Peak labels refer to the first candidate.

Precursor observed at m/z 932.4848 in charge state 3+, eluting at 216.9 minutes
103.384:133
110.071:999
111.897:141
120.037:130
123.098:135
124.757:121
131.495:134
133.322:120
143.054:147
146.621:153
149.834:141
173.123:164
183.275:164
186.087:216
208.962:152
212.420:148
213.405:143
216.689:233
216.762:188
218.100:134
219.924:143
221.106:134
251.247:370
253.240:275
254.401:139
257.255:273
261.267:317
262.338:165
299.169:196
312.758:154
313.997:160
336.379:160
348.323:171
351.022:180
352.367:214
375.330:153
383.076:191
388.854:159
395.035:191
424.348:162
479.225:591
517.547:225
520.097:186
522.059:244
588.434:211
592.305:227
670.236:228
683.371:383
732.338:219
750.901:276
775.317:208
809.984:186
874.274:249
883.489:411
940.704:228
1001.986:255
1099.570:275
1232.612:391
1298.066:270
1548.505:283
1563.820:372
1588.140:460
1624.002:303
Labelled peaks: 683.371 y3+; 883.489 y5+; 1232.612 y8+; 479.225 b4+; 592.305 b5+; 1563.820 b15+; 299.169 internal IGQ; 110.071 imm. H
Match: [Acetyl]-AEVHIIGQILGADGFPDHSLFC[Carbamidomethyl]K[TMT6plex]
Confidence: tentative, 60%
Neutral mass: 2794.433 Da

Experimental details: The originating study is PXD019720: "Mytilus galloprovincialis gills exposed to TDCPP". Origin (species): Mytilus galloprovincialis. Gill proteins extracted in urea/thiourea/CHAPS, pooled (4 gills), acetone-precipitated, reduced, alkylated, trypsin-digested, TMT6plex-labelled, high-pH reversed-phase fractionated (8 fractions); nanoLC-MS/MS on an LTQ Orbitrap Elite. The sample: run type: fraction series; material: gills; mixed conditions: control, solvent control (acetone) and TDCPP 10 µg/L at 7 and 28 days; extract: high pH reversed-phase peptide fraction; fraction: fraction 6. The digestion used trypsin. MS/MS acquired on LTQ Orbitrap Elite.